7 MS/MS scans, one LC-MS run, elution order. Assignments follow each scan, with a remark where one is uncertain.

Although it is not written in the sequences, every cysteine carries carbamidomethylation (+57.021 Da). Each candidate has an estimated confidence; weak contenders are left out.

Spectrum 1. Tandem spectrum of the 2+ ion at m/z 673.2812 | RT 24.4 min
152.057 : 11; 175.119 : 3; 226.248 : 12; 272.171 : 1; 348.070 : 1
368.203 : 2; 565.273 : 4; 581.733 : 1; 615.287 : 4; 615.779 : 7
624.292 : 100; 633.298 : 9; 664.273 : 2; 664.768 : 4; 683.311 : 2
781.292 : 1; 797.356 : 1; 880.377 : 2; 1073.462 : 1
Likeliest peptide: RAAS[+79.9663]AEDNFER
Certainty: strong, 90%
Fragment annotation:
152.057 : 11 "?"; 175.119 : 3 "y1"; 226.248 : 12 "?"; 272.171 : 1 "?"; 348.070 : 1 "?"
368.203 : 2 "b4-H3PO4"; 565.273 : 4 "y4"; 581.733 : 1 "?"; 615.287 : 4 "?"; 615.779 : 7 "?"
624.292 : 100 "prec-H3PO4++"; 633.298 : 9 "?"; 664.273 : 2 "prec-H2O++"; 664.768 : 4 "prec-NH3++"; 683.311 : 2 "b7-H3PO4"
781.292 : 1 "b7"; 797.356 : 1 "b8-H3PO4"; 880.377 : 2 "y7"; 1073.462 : 1 "b10-H3PO4"

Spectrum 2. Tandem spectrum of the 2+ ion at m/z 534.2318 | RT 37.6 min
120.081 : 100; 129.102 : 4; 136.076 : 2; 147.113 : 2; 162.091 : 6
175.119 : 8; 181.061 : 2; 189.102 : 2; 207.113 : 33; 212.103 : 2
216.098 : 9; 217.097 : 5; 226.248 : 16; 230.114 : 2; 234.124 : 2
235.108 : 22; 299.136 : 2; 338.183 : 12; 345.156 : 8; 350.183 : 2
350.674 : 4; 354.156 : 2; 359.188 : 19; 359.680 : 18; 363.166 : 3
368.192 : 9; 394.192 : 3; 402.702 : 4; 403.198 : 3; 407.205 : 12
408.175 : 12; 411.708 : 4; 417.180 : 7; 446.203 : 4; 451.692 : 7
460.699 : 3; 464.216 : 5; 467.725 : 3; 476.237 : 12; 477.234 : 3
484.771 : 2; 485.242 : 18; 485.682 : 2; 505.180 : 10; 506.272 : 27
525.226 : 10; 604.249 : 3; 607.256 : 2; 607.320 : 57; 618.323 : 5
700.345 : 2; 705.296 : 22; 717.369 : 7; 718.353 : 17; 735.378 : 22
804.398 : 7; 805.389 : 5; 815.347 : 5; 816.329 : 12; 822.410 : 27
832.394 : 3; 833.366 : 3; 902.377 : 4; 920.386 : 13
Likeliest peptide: FSQTVS[+79.9663]YR
Certainty: very strong, 99%
Fragment annotation:
120.081 : 100 "F immonium"; 129.102 : 4 "?"; 136.076 : 2 "Y immonium"; 147.113 : 2 "?"; 162.091 : 6 "?"
175.119 : 8 "y1"; 181.061 : 2 "?"; 189.102 : 2 "?"; 207.113 : 33 "a2"; 212.103 : 2 "QT-H2O internal"
216.098 : 9 "SQ internal"; 217.097 : 5 "b2-H2O"; 226.248 : 16 "?"; 230.114 : 2 "QT internal"; 234.124 : 2 "?"
235.108 : 22 "b2"; 299.136 : 2 "?"; 338.183 : 12 "y2"; 345.156 : 8 "b3-H2O"; 350.183 : 2 "?"
350.674 : 4 "?"; 354.156 : 2 "?"; 359.188 : 19 "?"; 359.680 : 18 "?"; 363.166 : 3 "b3"
368.192 : 9 "y6-H3PO4++"; 394.192 : 3 "?"; 402.702 : 4 "?"; 403.198 : 3 "?"; 407.205 : 12 "y3-H3PO4"
408.175 : 12 "y6-H2O++"; 411.708 : 4 "y7-H3PO4++"; 417.180 : 7 "y6++"; 446.203 : 4 "b4-H2O"; 451.692 : 7 "y7-H2O++"
460.699 : 3 "y7++"; 464.216 : 5 "b4"; 467.725 : 3 "?"; 476.237 : 12 "?"; 477.234 : 3 "?"
484.771 : 2 "?"; 485.242 : 18 "prec-H3PO4++"; 485.682 : 2 "?"; 505.180 : 10 "y3"; 506.272 : 27 "y4-H3PO4"
525.226 : 10 "prec-H2O++"; 604.249 : 3 "y4"; 607.256 : 2 "?"; 607.320 : 57 "y5-H3PO4"; 618.323 : 5 "?"
700.345 : 2 "?"; 705.296 : 22 "y5"; 717.369 : 7 "?"; 718.353 : 17 "?"; 735.378 : 22 "y6-H3PO4"
804.398 : 7 "?"; 805.389 : 5 "?"; 815.347 : 5 "y6-H2O"; 816.329 : 12 "y6-NH3"; 822.410 : 27 "y7-H3PO4"
832.394 : 3 "?"; 833.366 : 3 "?"; 902.377 : 4 "y7-H2O"; 920.386 : 13 "y7"

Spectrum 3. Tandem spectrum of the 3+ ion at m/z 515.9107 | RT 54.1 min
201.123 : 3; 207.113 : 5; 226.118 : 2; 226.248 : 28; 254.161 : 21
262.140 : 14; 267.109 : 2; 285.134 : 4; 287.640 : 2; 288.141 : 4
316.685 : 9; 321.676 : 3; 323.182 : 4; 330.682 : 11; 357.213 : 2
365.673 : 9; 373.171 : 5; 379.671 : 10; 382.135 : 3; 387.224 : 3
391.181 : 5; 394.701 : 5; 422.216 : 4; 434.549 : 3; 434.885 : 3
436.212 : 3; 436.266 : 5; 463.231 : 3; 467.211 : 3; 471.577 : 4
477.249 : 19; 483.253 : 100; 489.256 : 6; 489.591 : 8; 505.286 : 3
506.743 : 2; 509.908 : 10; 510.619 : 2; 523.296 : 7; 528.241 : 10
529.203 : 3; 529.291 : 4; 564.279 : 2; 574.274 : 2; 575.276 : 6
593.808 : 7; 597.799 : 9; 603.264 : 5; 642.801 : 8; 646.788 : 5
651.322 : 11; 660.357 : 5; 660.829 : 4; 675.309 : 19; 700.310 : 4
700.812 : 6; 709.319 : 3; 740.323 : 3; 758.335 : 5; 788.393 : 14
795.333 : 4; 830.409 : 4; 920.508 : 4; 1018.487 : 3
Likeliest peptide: RPS[+79.9663]LSHLFHEDK
Certainty: very strong, 99%
Fragment annotation:
201.123 : 3 "LS internal"; 207.113 : 5 "?"; 226.118 : 2 "?"; 226.248 : 28 "?"; 254.161 : 21 "b2"
262.140 : 14 "y2"; 267.109 : 2 "HE internal"; 285.134 : 4 "FH internal"; 287.640 : 2 "?"; 288.141 : 4 "?"
316.685 : 9 "?"; 321.676 : 3 "?"; 323.182 : 4 "b3-H3PO4"; 330.682 : 11 "b6-H3PO4++"; 357.213 : 2 "?"
365.673 : 9 "?"; 373.171 : 5 "y3-H2O"; 379.671 : 10 "b6++"; 382.135 : 3 "HED internal"; 387.224 : 3 "b7-H3PO4++"
391.181 : 5 "y3"; 394.701 : 5 "y6++"; 422.216 : 4 "?"; 434.549 : 3 "?"; 434.885 : 3 "?"
436.212 : 3 "b7++"; 436.266 : 5 "b4-H3PO4"; 463.231 : 3 "y7++"; 467.211 : 3 "?"; 471.577 : 4 "?"
477.249 : 19 "?"; 483.253 : 100 "prec-H3PO4+++"; 489.256 : 6 "?"; 489.591 : 8 "?"; 505.286 : 3 "?"
506.743 : 2 "y8++"; 509.908 : 10 "prec-H2O+++"; 510.619 : 2 "?"; 523.296 : 7 "b5-H3PO4"; 528.241 : 10 "y4"
529.203 : 3 "FHED internal"; 529.291 : 4 "b9-H3PO4++"; 564.279 : 2 "?"; 574.274 : 2 "?"; 575.276 : 6 "?"
593.808 : 7 "b10-H3PO4++"; 597.799 : 9 "y10-H3PO4++"; 603.264 : 5 "b5-H2O"; 642.801 : 8 "b10++"; 646.788 : 5 "y10++"
651.322 : 11 "b11-H3PO4++"; 660.357 : 5 "b6-H3PO4"; 660.829 : 4 "?"; 675.309 : 19 "y5"; 700.310 : 4 "b11++"
700.812 : 6 "b11++ 13C"; 709.319 : 3 "?"; 740.323 : 3 "b6-H2O"; 758.335 : 5 "b6"; 788.393 : 14 "y6"
795.333 : 4 "?"; 830.409 : 4 "?"; 920.508 : 4 "b8-H3PO4"; 1018.487 : 3 "b8"

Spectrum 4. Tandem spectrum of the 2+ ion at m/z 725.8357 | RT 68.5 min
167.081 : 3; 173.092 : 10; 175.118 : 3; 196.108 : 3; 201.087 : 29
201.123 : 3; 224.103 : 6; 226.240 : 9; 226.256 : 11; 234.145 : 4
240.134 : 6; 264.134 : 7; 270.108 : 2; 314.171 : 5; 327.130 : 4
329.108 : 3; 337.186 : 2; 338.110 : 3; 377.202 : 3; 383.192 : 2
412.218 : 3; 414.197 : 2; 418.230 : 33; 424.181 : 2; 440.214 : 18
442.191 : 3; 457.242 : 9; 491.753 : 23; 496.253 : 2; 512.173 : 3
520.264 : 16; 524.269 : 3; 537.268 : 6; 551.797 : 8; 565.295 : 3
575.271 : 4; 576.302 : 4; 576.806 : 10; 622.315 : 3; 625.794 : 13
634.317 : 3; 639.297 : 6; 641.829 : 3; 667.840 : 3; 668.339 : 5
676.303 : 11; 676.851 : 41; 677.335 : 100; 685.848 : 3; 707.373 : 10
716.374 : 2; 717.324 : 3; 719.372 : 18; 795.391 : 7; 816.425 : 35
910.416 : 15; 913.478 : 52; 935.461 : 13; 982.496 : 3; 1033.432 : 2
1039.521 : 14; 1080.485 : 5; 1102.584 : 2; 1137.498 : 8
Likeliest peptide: AELGS[+79.9663]PPPGFPSSK
Certainty: very strong, 99%
Fragment annotation:
167.081 : 3 "?"; 173.092 : 10 "a2"; 175.118 : 3 "?"; 196.108 : 3 "?"; 201.087 : 29 "b2"
201.123 : 3 "?"; 224.103 : 6 "?"; 226.240 : 9 "?"; 226.256 : 11 "?"; 234.145 : 4 "y2"
240.134 : 6 "?"; 264.134 : 7 "?"; 270.108 : 2 "?"; 314.171 : 5 "b3"; 327.130 : 4 "?"
329.108 : 3 "?"; 337.186 : 2 "?"; 338.110 : 3 "LGS[+79.9663] internal"; 377.202 : 3 "?"; 383.192 : 2 "?"
412.218 : 3 "?"; 414.197 : 2 "?"; 418.230 : 33 "y4"; 424.181 : 2 "?"; 440.214 : 18 "b5-H3PO4"
442.191 : 3 "?"; 457.242 : 9 "y9++"; 491.753 : 23 "y10-H3PO4++"; 496.253 : 2 "PPPGF internal"; 512.173 : 3 "?"
520.264 : 16 "y11-H3PO4++"; 524.269 : 3 "?"; 537.268 : 6 "b6-H3PO4"; 551.797 : 8 "?"; 565.295 : 3 "y5"
575.271 : 4 "?"; 576.302 : 4 "?"; 576.806 : 10 "y12-H3PO4++"; 622.315 : 3 "y6"; 625.794 : 13 "y12++"
634.317 : 3 "b7-H3PO4"; 639.297 : 6 "?"; 641.829 : 3 "?"; 667.840 : 3 "?"; 668.339 : 5 "?"
676.303 : 11 "?"; 676.851 : 41 "prec-H3PO4++"; 677.335 : 100 "?"; 685.848 : 3 "?"; 707.373 : 10 "?"
716.374 : 2 "?"; 717.324 : 3 "prec-NH3++"; 719.372 : 18 "y7"; 795.391 : 7 "?"; 816.425 : 35 "y8"
910.416 : 15 "?"; 913.478 : 52 "y9"; 935.461 : 13 "b10-H3PO4"; 982.496 : 3 "y10-H3PO4"; 1033.432 : 2 "b10"
1039.521 : 14 "y11-H3PO4"; 1080.485 : 5 "y10"; 1102.584 : 2 "?"; 1137.498 : 8 "y11"

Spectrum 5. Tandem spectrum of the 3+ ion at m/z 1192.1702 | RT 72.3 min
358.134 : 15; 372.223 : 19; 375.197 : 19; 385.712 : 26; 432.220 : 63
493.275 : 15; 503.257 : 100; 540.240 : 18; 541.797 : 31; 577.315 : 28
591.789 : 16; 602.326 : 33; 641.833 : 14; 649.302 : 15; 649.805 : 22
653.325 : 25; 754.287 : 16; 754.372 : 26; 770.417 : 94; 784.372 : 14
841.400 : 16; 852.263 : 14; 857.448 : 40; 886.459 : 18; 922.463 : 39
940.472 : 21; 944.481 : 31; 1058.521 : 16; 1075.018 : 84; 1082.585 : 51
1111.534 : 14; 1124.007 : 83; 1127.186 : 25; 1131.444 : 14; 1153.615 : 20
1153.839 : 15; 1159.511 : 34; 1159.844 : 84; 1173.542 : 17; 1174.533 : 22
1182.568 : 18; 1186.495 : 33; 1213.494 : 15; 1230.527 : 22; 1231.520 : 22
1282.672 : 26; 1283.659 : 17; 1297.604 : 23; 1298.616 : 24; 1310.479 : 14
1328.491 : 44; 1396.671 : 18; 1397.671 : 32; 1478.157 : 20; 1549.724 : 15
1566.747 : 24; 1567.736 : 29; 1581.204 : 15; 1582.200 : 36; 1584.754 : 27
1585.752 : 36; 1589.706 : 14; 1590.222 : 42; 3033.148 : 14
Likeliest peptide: TGGNT[+79.9663]ETETEEVPEAS[+79.9663]EEEIEAPVQEEKPQK
Certainty: very weak, 30%
Could also be: TGGNTET[+79.9663]ETEEVPEAS[+79.9663]EEEIEAPVQEEKPQK (very weak, 25%); T[+79.9663]GGNTETETEEVPEAS[+79.9663]EEEIEAPVQEEKPQK (very weak, 20%); TGGNTETET[+79.9663]EEVPEAS[+79.9663]EEEIEAPVQEEKPQK (very weak, 10%)
Localization is not certain.
Fragment annotation (best match):
358.134 : 15 "?"; 372.223 : 19 "y3"; 375.197 : 19 "?"; 385.712 : 26 "?"; 432.220 : 63 "?"
493.275 : 15 "y8++"; 503.257 : 100 "?"; 540.240 : 18 "?"; 541.797 : 31 "y9++"; 577.315 : 28 "y10++"
591.789 : 16 "?"; 602.326 : 33 "?"; 641.833 : 14 "y11++"; 649.302 : 15 "?"; 649.805 : 22 "?"
653.325 : 25 "?"; 754.287 : 16 "?"; 754.372 : 26 "y13-NH3++"; 770.417 : 94 "?"; 784.372 : 14 "?"
841.400 : 16 "?"; 852.263 : 14 "b8-H2O"; 857.448 : 40 "?"; 886.459 : 18 "y7"; 922.463 : 39 "?"
940.472 : 21 "?"; 944.481 : 31 "?"; 1058.521 : 16 "?"; 1075.018 : 84 "y19-H3PO4++"; 1082.585 : 51 "y9"
1111.534 : 14 "?"; 1124.007 : 83 "y19++"; 1127.186 : 25 "?"; 1131.444 : 14 "b11-H3PO4"; 1153.615 : 20 "y10"
1153.839 : 15 "?"; 1159.511 : 34 "prec-H3PO4+++"; 1159.844 : 84 "prec-H3PO4+++ 13C"; 1173.542 : 17 "y20++"; 1174.533 : 22 "?"
1182.568 : 18 "?"; 1186.495 : 33 "prec-NH3+++"; 1213.494 : 15 "?"; 1230.527 : 22 "b12-H3PO4"; 1231.520 : 22 "b12-H3PO4 13C"
1282.672 : 26 "y11"; 1283.659 : 17 "?"; 1297.604 : 23 "?"; 1298.616 : 24 "?"; 1310.479 : 14 "b12-H2O"
1328.491 : 44 "b12"; 1396.671 : 18 "?"; 1397.671 : 32 "?"; 1478.157 : 20 "?"; 1549.724 : 15 "?"
1566.747 : 24 "?"; 1567.736 : 29 "?"; 1581.204 : 15 "?"; 1582.200 : 36 "?"; 1584.754 : 27 "?"
1585.752 : 36 "?"; 1589.706 : 14 "?"; 1590.222 : 42 "?"; 3033.148 : 14 "?"

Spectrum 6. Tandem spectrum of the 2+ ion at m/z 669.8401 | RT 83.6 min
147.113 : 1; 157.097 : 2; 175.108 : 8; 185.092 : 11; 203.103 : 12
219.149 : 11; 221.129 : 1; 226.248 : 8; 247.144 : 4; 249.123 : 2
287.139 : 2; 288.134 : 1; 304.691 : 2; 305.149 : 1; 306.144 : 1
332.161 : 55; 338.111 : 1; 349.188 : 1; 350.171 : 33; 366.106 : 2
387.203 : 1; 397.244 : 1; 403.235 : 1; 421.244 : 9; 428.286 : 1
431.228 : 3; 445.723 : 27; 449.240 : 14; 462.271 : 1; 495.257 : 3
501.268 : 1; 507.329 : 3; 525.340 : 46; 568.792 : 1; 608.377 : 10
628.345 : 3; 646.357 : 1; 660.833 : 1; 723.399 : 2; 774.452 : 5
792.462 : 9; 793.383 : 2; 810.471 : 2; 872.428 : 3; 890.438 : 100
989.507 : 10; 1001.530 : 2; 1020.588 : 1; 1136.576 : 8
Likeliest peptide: TTFVPST[+79.9663]PPALK
Certainty: strong, 95%
Fragment annotation:
147.113 : 1 "y1"; 157.097 : 2 "?"; 175.108 : 8 "a2"; 185.092 : 11 "b2-H2O"; 203.103 : 12 "b2"
219.149 : 11 "FV-CO internal"; 221.129 : 1 "TF-CO internal"; 226.248 : 8 "?"; 247.144 : 4 "FV internal"; 249.123 : 2 "TF internal"
287.139 : 2 "?"; 288.134 : 1 "?"; 304.691 : 2 "y6-H3PO4++"; 305.149 : 1 "?"; 306.144 : 1 "?"
332.161 : 55 "b3-H2O"; 338.111 : 1 "?"; 349.188 : 1 "?"; 350.171 : 33 "b3"; 366.106 : 2 "PST[+79.9663] internal"
387.203 : 1 "?"; 397.244 : 1 "?"; 403.235 : 1 "?"; 421.244 : 9 "a4"; 428.286 : 1 "y4"
431.228 : 3 "b4-H2O"; 445.723 : 27 "y8++"; 449.240 : 14 "b4"; 462.271 : 1 "?"; 495.257 : 3 "y9++"
501.268 : 1 "?"; 507.329 : 3 "?"; 525.340 : 46 "y5"; 568.792 : 1 "y10++"; 608.377 : 10 "y6-H3PO4"
628.345 : 3 "?"; 646.357 : 1 "?"; 660.833 : 1 "prec-H2O++"; 723.399 : 2 "?"; 774.452 : 5 "?"
792.462 : 9 "y8-H3PO4"; 793.383 : 2 "y7"; 810.471 : 2 "?"; 872.428 : 3 "y8-H2O"; 890.438 : 100 "y8"
989.507 : 10 "y9"; 1001.530 : 2 "?"; 1020.588 : 1 "?"; 1136.576 : 8 "y10"

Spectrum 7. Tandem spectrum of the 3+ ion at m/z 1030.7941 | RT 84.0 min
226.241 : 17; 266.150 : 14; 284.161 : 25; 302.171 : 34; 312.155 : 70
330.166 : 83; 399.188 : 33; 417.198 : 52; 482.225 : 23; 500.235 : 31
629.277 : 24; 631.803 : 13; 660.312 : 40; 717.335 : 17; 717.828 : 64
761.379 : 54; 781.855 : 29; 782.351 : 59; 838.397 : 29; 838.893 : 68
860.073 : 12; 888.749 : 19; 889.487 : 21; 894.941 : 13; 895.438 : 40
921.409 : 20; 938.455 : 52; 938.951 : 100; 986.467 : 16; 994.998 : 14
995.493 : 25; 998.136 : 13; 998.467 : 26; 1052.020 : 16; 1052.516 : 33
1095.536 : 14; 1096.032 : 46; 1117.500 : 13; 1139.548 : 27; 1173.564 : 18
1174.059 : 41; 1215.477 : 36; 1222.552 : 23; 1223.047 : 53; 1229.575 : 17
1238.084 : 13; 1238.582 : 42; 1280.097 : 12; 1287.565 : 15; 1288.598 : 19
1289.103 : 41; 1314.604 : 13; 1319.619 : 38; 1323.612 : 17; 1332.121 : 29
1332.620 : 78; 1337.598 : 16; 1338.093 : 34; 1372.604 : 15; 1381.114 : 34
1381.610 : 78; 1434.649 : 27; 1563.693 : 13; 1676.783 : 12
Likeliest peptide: [+42.0106]-SSISTESS[+79.9663]SNLSLLENGGGGSDKPTAETSR
Certainty: weak, 60%
Could also be: [+42.0106]-SSISTES[+79.9663]SSNLSLLENGGGGSDKPTAETSR (very weak, 30%); [+42.0106]-SSISTESSS[+79.9663]NLSLLENGGGGSDKPTAETSR (very weak, 10%)
Localization is not certain.
Fragment annotation (best match):
226.241 : 17 "?"; 266.150 : 14 "?"; 284.161 : 25 "?"; 302.171 : 34 "a3"; 312.155 : 70 "b3-H2O"
330.166 : 83 "b3"; 399.188 : 33 "b4-H2O"; 417.198 : 52 "b4"; 482.225 : 23 "?"; 500.235 : 31 "b5-H2O"
629.277 : 24 "b6-H2O"; 631.803 : 13 "y13++"; 660.312 : 40 "y14++"; 717.335 : 17 "y15++"; 717.828 : 64 "?"
761.379 : 54 "y7"; 781.855 : 29 "y16++"; 782.351 : 59 "?"; 838.397 : 29 "y17++"; 838.893 : 68 "?"
860.073 : 12 "?"; 888.749 : 19 "?"; 889.487 : 21 "?"; 894.941 : 13 "y18++"; 895.438 : 40 "?"
921.409 : 20 "?"; 938.455 : 52 "y19++"; 938.951 : 100 "y19++ 13C"; 986.467 : 16 "?"; 994.998 : 14 "y20++"
995.493 : 25 "y20++ 13C"; 998.136 : 13 "prec-H3PO4+++"; 998.467 : 26 "prec-H3PO4+++ 13C"; 1052.020 : 16 "y21++"; 1052.516 : 33 "y21++ 13C"
1095.536 : 14 "y22++"; 1096.032 : 46 "?"; 1117.500 : 13 "b11-H3PO4"; 1139.548 : 27 "?"; 1173.564 : 18 "y24-H3PO4++"
1174.059 : 41 "y24-H3PO4++ 13C"; 1215.477 : 36 "b11"; 1222.552 : 23 "y24++"; 1223.047 : 53 "y24++ 13C"; 1229.575 : 17 "?"
1238.084 : 13 "y25-H3PO4++"; 1238.582 : 42 "?"; 1280.097 : 12 "?"; 1287.565 : 15 "?"; 1288.598 : 19 "y26-H3PO4++"
1289.103 : 41 "y26-H3PO4++ 13C"; 1314.604 : 13 "?"; 1319.619 : 38 "y14"; 1323.612 : 17 "?"; 1332.121 : 29 "y27-H3PO4++"
1332.620 : 78 "y27-H3PO4++ 13C"; 1337.598 : 16 "y26++"; 1338.093 : 34 "y26++ 13C"; 1372.604 : 15 "y27-NH3++"; 1381.114 : 34 "y27++"
1381.610 : 78 "y27++ 13C"; 1434.649 : 27 "?"; 1563.693 : 13 "?"; 1676.783 : 12 "?"

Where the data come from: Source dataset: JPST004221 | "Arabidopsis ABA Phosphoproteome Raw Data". Origin (species): Arabidopsis thaliana. Phosphopeptides enriched by HAMMOC (hydroxy acid-modified metal oxide chromatography); label-free quantification by data-dependent acquisition on a Q Exactive. Conditions of this sample: strain: Col-0; genotype: wild type; material: root; treatment: abscisic acid (ABA); dose: 50 µM; time: 0 min; extract: phosphopeptide enrichment (HAMMOC). Proteins were digested with trypsin. Instrument: Q Exactive; fragmentation: HCD.